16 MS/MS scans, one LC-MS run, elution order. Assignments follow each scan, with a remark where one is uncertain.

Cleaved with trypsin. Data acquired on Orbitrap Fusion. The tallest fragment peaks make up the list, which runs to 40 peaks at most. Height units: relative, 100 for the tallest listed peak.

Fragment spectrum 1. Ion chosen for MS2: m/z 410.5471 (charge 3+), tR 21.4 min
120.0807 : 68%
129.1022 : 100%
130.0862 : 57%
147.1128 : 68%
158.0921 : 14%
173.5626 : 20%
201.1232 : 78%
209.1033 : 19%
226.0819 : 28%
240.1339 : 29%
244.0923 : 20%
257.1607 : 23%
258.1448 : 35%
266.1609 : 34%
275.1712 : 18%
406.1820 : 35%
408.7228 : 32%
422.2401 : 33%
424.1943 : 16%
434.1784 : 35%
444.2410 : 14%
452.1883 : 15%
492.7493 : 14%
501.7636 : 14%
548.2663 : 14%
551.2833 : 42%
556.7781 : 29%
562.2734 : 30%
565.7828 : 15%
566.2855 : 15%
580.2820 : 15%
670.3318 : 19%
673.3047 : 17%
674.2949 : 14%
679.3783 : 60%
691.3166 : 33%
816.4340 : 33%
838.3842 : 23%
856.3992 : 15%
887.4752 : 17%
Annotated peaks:
y1 +K 147.11
y2 +Q 275.17
y3 +F 422.24
y4 +E 551.28
y5 +K 679.38
y6 +H 816.43
y6++ 408.72
y7 +A 887.48
y7++ 444.24
y9++ +EN 565.78
y1-H2O 129.10
y1-NH3 130.09
y2-H2O 257.16
y2-NH3 258.14
y8-NH3++ 492.75
y9-H2O++ 556.78
a2 201.12
AH internal 209.10
EN-H2O internal 226.08
EN internal 244.09
HK internal 266.16
ENAH internal 452.19
immonium F 120.08
y9++ isotope 566.29
Rank 1: VENAHKEFQK 99%
PTMs: none | Residues the ladder does not order: E2-N3

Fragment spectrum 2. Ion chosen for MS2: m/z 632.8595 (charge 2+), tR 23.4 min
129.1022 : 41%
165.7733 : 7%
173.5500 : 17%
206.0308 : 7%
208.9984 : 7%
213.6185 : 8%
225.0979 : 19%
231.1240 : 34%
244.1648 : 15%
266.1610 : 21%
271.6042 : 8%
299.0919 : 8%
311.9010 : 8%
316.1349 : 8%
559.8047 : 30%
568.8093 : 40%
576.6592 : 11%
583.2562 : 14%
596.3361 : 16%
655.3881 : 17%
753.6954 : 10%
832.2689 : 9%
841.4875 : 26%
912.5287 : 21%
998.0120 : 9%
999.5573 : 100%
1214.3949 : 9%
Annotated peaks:
y7 655.39
y9 +SV 841.49
y10 +A 912.53
y11 +S 999.56
y12++ +H 568.81
b2 +KH 266.16
y12-H2O++ 559.80
HS internal 225.10
Rank 1: KHSASVVVAGGPR 90%
PTMs: none | Residues the ladder does not order: S5-V6, V7-R13

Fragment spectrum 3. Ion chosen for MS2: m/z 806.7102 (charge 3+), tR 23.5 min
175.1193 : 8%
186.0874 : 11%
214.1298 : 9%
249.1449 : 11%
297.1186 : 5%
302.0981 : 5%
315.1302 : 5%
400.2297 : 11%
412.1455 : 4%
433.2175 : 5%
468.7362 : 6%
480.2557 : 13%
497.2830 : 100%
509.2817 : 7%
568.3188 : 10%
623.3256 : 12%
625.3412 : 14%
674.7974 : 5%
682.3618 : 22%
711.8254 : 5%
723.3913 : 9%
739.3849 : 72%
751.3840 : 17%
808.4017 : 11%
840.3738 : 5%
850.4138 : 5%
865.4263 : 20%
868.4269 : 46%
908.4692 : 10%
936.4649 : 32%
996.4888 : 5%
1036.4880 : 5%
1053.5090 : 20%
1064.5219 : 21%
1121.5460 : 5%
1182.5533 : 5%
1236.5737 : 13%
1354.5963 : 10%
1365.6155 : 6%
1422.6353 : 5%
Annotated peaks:
y1 +R 175.12
y3 +PQ 400.23
y4 +P 497.28
y4++ 249.14
y5 +A 568.32
y6 +G 625.34
y7 +G 682.36
y8 +G 739.38
y9 +E 868.43
y10 +Q 996.49
y11 +G 1053.51
y12 +E 1182.55
y14 +GD 1354.60
b2 +RG 214.13
b5 +PPT 509.28
b6 +N 623.33
b7 +Q 751.38
b8 +G 808.40
b9 +G 865.43
b9++ 433.22
b10 +A 936.46
b10++ 468.74
b11 +Q 1064.52
b12 +G 1121.55
b13 +D 1236.57
b14 +E 1365.62
b15 +G 1422.64
b15++ 711.83
b17++ +QE 840.37
y4-NH3 480.26
y9-H2O 850.41
y11-NH3 1036.49
b14-NH3++ 674.80
a7 723.39
a10 908.47
QG internal 186.09
EGQ-H2O internal 297.12
GDE internal 302.10
EGQ internal 315.13
Rank 1: RGPPTNQGGAQGDEGQEGGGAPPQR 99%
PTMs: none | Residues the ladder does not order: R1-G2, P3-T5, P23-Q24

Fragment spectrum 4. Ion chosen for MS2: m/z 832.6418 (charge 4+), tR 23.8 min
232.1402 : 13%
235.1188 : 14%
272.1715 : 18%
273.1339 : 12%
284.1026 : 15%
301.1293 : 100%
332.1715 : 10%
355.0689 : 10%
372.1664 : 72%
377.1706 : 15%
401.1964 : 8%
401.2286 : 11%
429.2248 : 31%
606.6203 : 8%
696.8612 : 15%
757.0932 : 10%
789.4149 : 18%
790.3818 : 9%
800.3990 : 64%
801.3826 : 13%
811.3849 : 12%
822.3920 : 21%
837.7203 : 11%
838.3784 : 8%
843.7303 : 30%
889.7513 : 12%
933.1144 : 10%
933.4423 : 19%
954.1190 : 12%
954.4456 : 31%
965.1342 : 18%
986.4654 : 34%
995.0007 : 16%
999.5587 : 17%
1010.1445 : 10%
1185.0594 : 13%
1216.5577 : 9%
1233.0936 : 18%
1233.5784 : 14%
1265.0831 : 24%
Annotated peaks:
y2 +GR 232.14
b2 +YH 301.13
b3 +A 372.17
b6++ +PPP 332.17
b23+++ 889.75
y15-H2O++ 838.38
a2 273.13
PPPH internal 429.22
Rank 1: YHAPPPHPPPAHTPHQHHQQQM[+15.9949]VSGGNNGR 60%

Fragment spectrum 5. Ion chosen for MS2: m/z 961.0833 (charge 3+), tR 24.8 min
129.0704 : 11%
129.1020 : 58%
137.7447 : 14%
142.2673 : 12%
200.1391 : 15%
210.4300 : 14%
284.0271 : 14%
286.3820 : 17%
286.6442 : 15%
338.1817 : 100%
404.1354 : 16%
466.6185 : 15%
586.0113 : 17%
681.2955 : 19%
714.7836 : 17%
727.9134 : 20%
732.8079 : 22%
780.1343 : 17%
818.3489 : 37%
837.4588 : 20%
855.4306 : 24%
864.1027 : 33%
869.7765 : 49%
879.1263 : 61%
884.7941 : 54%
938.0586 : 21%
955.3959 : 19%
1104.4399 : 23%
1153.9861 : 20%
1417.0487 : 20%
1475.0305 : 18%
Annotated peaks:
y2 +YR 338.18
y5 +NND 681.30
y6 +H 818.35
y9 +NGD 1104.44
y20++ 1153.99
b2 +AK 200.14
b14++ 732.81
Rank 1: AKSNSSYSNEHGSDVTLNGDHNNDYR 90%
PTMs: none | Residues the ladder does not order: A1-K2, S3-S6, Y7-D14, V15-L17, N18-D20, N22-D24, Y25-R26

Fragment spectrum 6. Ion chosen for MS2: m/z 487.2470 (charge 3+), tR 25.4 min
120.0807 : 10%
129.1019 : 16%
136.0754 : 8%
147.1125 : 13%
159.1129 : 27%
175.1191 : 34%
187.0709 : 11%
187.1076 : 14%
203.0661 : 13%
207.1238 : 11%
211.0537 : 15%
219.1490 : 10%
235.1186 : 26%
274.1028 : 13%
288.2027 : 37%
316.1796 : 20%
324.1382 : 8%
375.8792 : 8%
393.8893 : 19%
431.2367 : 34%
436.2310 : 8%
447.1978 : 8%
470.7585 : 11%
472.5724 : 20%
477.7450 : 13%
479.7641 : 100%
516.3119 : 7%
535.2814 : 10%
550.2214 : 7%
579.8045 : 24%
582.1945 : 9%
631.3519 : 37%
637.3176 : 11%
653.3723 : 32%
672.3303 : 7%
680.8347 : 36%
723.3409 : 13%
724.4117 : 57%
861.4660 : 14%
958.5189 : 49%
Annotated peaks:
y1 +R 175.12
y2 +L 288.20
y4 +VE 516.31
y5 +H 653.37
y6 +A 724.41
y7 +H 861.47
y7++ 431.24
y8 +P 958.52
y8++ 479.76
y10++ +AE 579.80
y11++ +D 637.32
y12++ +S 680.83
b2 +VS 187.11
y8-H2O++ 470.76
y9-H2O++ 535.28
a2 159.11
DA internal 187.07
SD internal 203.07
PH-CO internal 207.12
PH internal 235.12
SDA internal 274.10
Rank 1: VSDAEPHAHVELR 99%
PTMs: none | Residues the ladder does not order: A4-E5, V10-E11

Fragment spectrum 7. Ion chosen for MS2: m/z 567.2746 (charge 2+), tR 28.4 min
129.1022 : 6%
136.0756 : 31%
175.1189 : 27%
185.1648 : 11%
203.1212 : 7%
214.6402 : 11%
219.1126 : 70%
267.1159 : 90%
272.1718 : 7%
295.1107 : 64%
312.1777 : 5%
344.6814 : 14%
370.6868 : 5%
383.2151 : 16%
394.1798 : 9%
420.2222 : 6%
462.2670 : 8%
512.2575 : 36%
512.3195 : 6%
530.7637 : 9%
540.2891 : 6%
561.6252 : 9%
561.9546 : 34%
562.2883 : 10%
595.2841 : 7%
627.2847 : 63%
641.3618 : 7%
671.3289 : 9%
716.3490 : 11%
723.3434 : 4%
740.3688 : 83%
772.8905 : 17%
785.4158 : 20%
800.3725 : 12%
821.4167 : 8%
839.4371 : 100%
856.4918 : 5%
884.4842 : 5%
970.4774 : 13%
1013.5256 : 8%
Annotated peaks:
y1 +R 175.12
y2 +H 312.18
y3 +A 383.22
y4 +E 512.26
y5 +D 627.28
y6 +I 740.37
y6++ 370.69
y7 +V 839.44
y7++ 420.22
y8 +M 970.48
b2 +YM 295.11
b3 +V 394.18
y6-NH3 723.34
a2 267.12
immonium Y 136.08
Rank 1: YMVIDEAHR 99%
PTMs: none | Residues the ladder does not order: none
Probable second peptide in the scan: RLLEESGVEMERPR (3+), giving y2 272.17, b4 512.32, b5 641.36, b7 785.42, b8 884.48, b9 1013.53

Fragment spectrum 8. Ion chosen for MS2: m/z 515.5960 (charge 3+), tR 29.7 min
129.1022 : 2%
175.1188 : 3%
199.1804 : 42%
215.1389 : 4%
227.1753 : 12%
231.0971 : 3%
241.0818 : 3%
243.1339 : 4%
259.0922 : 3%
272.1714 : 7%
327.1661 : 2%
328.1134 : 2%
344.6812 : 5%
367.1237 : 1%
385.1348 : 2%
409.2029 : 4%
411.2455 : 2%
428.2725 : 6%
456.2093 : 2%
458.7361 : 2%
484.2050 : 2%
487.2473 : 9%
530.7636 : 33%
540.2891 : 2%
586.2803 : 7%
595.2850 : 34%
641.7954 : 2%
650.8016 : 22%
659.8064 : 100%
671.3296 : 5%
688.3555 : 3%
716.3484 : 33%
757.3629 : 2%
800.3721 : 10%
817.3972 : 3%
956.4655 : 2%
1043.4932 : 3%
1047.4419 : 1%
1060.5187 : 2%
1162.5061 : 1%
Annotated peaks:
y1 +R 175.12
y2 +P 272.17
y3 +R 428.27
y5 +ME 688.36
y5++ 344.68
y6 +E 817.40
y6++ 409.20
y7++ +V 458.74
y8++ +G 487.25
y9 +S 1060.52
y9++ 530.76
y10++ +E 595.29
y11++ +E 659.81
y12++ +L 716.35
b2 +LL 227.18
y3-NH3 411.25
y4-NH3 540.29
y5-NH3 671.33
y6-NH3 800.37
y8-NH3 956.47
y9-NH3 1043.49
y10-H2O++ 586.28
y11-H2O++ 650.80
a2 199.18
LE-CO internal 215.14
EE-CO internal 231.10
EE-H2O internal 241.08
LE internal 243.13
EE internal 259.09
Rank 1: LLEESGVEMERPR 99%
PTMs: none | Residues the ladder does not order: M9-E10

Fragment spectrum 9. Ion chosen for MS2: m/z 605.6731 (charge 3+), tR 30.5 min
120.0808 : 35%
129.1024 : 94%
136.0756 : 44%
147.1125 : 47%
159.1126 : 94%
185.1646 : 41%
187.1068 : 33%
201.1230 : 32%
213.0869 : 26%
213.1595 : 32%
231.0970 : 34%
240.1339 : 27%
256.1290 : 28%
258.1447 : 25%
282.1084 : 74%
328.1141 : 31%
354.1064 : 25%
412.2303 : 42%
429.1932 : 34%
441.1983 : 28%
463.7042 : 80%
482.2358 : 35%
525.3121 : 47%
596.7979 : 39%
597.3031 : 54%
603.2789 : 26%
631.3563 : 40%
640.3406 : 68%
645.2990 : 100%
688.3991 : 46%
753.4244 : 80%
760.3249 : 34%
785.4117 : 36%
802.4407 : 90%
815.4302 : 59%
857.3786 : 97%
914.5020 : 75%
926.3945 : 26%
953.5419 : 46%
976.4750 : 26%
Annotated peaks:
y1 +K 147.11
y7 688.40
y8 +N 802.44
b2 +VL 213.16
b7 815.43
b8 +V 914.50
y1-H2O 129.10
y2-H2O 258.14
y8-NH3 785.41
a2 185.16
Rank 1: VLMKDIDVVNGAGKVEK 90%
PTMs: none | Residues the ladder does not order: V1-L2, M3-D7, G11-E16

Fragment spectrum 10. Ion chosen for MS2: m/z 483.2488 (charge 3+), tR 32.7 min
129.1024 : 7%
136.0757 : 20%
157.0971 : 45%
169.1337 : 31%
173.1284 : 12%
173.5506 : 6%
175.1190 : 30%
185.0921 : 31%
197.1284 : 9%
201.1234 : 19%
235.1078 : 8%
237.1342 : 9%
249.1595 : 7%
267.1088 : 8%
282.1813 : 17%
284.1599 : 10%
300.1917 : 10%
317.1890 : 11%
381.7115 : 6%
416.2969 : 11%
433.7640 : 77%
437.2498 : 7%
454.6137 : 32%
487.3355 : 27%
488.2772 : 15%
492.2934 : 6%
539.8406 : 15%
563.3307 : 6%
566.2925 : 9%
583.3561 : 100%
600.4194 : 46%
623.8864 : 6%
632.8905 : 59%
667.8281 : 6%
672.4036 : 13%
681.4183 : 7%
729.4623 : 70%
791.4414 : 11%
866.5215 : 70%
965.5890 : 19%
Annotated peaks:
y1 +R 175.12
y6 791.44
y10++ 667.83
a2 249.16
immonium Y 136.08
Rank 1: LYENHENLFLR 90%
PTMs: none | Residues the ladder does not order: Y2-H5, E6-L10
Probable second peptide in the scan: SPVSLVHELALKR (3+), giving b2 185.09, b3 284.16, y3 416.30, y4 487.34, y5 600.42, y6 729.46, y7 866.52, y8 965.59

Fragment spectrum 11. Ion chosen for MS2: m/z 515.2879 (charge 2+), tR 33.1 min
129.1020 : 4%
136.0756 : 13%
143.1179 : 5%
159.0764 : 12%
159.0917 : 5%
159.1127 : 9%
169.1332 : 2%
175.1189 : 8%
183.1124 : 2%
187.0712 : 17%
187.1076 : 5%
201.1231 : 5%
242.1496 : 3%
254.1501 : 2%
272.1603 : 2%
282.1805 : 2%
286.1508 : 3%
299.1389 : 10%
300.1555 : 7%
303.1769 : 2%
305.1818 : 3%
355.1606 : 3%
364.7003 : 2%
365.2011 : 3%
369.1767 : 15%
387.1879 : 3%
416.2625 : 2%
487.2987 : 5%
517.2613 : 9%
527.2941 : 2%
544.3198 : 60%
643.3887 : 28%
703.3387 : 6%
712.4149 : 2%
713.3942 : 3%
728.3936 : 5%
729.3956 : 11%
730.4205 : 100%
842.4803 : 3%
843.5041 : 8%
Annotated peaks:
y1 +R 175.12
y2 +Q 303.18
y3 +L 416.26
y4 +A 487.30
y5 +G 544.32
y6 +V 643.39
y7 +S 730.42
y8 +I 843.50
b2 +DA 187.07
b3 +I 300.16
b4 +S 387.19
y2-NH3 286.15
y5-NH3 527.29
y7-H2O 712.41
y7-NH3 713.39
b4-H2O 369.18
a2 159.08
a3 272.16
SV-CO internal 159.11
IS-H2O internal 183.11
SV internal 187.11
IS internal 201.12
LQ internal 242.15
Rank 1: DAISVGALQR 99%
PTMs: none | Residues the ladder does not order: D1-A2

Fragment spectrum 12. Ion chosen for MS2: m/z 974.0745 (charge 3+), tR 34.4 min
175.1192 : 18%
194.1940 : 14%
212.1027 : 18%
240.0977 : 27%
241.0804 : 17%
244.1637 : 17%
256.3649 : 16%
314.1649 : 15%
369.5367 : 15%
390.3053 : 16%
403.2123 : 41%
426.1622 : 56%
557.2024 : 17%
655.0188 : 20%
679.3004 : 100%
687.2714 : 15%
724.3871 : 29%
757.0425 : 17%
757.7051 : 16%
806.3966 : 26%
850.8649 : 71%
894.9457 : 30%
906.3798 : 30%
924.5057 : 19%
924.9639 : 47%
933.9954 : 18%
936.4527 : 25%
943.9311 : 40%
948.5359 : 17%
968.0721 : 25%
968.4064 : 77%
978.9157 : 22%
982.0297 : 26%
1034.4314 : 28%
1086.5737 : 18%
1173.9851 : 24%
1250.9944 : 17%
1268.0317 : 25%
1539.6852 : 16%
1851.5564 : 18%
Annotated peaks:
y1 +R 175.12
y3 +MP 403.21
y11++ 679.30
y14++ +PMD 850.86
y16++ +QQ 978.92
y19++ +FDQ 1173.99
y21++ +GM 1268.03
y7-H2O 906.38
y17-NH3++ 1034.43
b2-H2O 240.10
b2-NH3 241.08
b4-NH3 426.16
b5-NH3 557.20
b21-NH3++ 1250.99
precursor-H2O+++ 968.07
precursor-NH3+++ 968.41
Rank 1: QEQGMFDQQQPMDGGYRDQYDMPR 90%
PTMs: none | Residues the ladder does not order: Q1-Q3, G4-M5, F6-Q8, P11-D13, G14-D21, M22-P23

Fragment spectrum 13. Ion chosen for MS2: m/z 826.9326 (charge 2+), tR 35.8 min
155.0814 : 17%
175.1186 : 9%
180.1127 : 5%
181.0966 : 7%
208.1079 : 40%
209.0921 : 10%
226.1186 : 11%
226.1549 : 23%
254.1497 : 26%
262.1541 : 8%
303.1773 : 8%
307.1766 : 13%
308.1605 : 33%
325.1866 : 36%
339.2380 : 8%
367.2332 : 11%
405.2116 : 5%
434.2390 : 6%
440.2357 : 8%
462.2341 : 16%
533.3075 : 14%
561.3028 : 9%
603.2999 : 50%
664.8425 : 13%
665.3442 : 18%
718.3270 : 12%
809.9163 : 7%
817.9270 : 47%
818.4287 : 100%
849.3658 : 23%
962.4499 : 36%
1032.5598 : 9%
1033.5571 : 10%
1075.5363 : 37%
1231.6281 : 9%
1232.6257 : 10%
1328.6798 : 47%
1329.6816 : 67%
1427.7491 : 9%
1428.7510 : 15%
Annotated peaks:
y1 +R 175.12
y2 +Q 303.18
y3 +H 440.24
y4 +Y 603.30
y5 +D 718.33
y6 +M 849.37
y7 +L 962.45
y8 +L 1075.54
y10 +GV 1231.63
y11 +P 1328.68
y11++ 664.84
y12 +V 1427.75
b2 +QP 226.12
b3 +V 325.19
b2-H2O 208.11
b2-NH3 209.09
b3-H2O 307.18
b3-NH3 308.16
b4-NH3 405.21
b5-NH3 462.23
b6-NH3 561.30
b10-H2O 1032.56
precursor-H2O++ 817.93
PG internal 155.08
VPG internal 254.15
PGVL internal 367.23
y11++ isotope 665.34
b10-H2O isotope 1033.56
y10 isotope 1232.63
y11 isotope 1329.68
y12 isotope 1428.75
Rank 1: QPVPGVLLMDYHQR 99%
PTMs: none | Residues the ladder does not order: Q1-P2, G5-V6

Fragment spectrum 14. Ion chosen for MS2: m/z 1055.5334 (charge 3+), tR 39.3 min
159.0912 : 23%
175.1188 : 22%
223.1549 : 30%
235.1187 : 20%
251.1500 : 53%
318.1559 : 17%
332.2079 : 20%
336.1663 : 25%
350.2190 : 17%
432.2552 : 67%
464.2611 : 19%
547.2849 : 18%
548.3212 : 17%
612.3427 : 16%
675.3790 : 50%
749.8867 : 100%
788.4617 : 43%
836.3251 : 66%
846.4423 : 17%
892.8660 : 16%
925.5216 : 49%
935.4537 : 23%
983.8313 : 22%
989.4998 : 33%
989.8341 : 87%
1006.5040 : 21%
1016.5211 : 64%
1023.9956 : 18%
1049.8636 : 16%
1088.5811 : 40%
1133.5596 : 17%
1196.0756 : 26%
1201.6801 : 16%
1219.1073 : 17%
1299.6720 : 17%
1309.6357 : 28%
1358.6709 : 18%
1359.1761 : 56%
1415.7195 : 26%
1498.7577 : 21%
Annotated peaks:
y1 +R 175.12
y4 +GVT 432.26
y5 +D 547.28
y6 +K 675.38
y7 +I 788.46
y8 +H 925.52
y9 +Y 1088.58
y10 +L 1201.68
y17++ 1016.52
y23++ 1358.67
y25+++ +HL 989.50
b3 +TPH 336.17
b5 +LV 548.32
b10 1133.56
b3-H2O 318.16
precursor-NH3+++ 1049.86
HLV internal 350.22
HLVN internal 464.26
y25+++ isotope 989.83
y23++ isotope 1359.18
Rank 1: TPHLVNLNEDPLMSEC[+57.0215]LLYHIKDGVTR 90%
PTMs: carbamidomethylation on C16 | Species: Homo sapiens | Residues the ladder does not order: T1-P2, N6-D10, P11-L17, G24-T26

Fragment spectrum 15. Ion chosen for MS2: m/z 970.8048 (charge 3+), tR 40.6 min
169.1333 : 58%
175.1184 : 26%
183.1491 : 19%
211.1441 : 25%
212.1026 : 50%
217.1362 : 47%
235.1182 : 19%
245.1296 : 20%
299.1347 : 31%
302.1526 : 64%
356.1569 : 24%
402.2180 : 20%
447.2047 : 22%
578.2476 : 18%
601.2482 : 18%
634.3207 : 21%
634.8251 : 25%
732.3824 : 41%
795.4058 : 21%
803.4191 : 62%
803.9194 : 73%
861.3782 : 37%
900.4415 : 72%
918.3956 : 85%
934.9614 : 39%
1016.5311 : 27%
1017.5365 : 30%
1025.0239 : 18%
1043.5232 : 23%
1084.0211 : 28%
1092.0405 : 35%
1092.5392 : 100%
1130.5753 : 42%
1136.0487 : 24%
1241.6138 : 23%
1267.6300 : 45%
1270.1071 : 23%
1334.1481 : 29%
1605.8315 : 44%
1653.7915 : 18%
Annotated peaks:
y1 +R 175.12
y7 732.38
y10 +ANV 1016.53
y11 +N 1130.58
y12 +H 1267.63
y12++ 634.32
y15 +PLQ 1605.83
y15++ 803.42
y19++ 1043.52
y20++ +P 1092.04
b2 +LM 245.13
b3 +G 302.15
a2 217.14
PNS internal 299.13
GPNS internal 356.16
PFAM internal 447.20
PFAMM internal 578.25
y12++ isotope 634.83
y15++ isotope 803.92
y10 isotope 1017.54
Rank 1: LMGAGPNSPFAMMPLQHNANVANMGLAR 90%
PTMs: none | Residues the ladder does not order: L1-M2, A4-S8, F10-M13, P14-Q16, A19-V21, A22-A27

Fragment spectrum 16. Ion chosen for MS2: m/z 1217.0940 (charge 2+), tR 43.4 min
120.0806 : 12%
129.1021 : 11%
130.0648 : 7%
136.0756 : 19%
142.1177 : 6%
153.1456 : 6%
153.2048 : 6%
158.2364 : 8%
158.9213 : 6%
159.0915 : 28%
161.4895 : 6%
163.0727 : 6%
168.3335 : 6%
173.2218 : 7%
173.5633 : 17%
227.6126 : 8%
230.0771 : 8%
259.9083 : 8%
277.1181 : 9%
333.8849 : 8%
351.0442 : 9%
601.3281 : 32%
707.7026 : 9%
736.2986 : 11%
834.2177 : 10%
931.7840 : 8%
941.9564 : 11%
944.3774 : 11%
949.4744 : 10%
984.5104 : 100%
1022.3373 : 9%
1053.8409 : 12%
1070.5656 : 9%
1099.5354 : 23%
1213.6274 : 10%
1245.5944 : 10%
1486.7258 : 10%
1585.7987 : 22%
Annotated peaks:
y5 601.33
y9 984.51
y10 +D 1099.54
b2 +FE 277.12
b6 736.30
immonium F 120.08
Rank 1: FEVDNMIVC[+57.0215]LIDPNTAPLSER 90%
PTMs: carbamidomethylation on C9 | Residues the ladder does not order: F1-E2, V3-M6, I7-I11, P13-A16, P17-R21